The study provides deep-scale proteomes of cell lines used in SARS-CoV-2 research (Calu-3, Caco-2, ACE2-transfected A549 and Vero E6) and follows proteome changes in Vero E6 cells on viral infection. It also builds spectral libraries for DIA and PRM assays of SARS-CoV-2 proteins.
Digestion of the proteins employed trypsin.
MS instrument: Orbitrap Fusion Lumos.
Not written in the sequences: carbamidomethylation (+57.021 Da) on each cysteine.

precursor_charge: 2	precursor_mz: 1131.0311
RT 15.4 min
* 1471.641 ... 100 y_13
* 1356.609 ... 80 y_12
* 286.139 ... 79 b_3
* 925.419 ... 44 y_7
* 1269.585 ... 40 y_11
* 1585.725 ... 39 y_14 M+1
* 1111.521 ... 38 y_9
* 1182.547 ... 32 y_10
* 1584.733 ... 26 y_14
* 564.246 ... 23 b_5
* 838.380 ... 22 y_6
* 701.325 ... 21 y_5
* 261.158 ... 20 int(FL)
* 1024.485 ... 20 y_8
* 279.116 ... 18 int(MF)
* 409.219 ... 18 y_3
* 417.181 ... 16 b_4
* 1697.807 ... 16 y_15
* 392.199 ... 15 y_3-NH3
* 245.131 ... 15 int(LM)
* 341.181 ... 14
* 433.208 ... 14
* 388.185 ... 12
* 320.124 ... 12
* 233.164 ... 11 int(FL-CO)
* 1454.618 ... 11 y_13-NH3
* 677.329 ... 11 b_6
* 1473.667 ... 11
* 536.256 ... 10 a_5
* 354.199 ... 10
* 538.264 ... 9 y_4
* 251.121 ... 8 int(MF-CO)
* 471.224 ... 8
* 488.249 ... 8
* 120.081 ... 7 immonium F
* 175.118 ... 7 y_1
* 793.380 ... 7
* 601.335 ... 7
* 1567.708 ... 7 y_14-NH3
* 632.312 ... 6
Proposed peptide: GDLMFLLDSSASVSHYEFSR
Certainty: 99%
Modifications: none | Precursor mass error: +0.3 ppm | Share of listed intensity explained: 88% | Backbone bonds with an ion: 16 of 19 | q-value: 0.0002 | Precursor neutral mass: 2260.048 Da | Order not fixed by the main ion series: G1-L3, F18-S19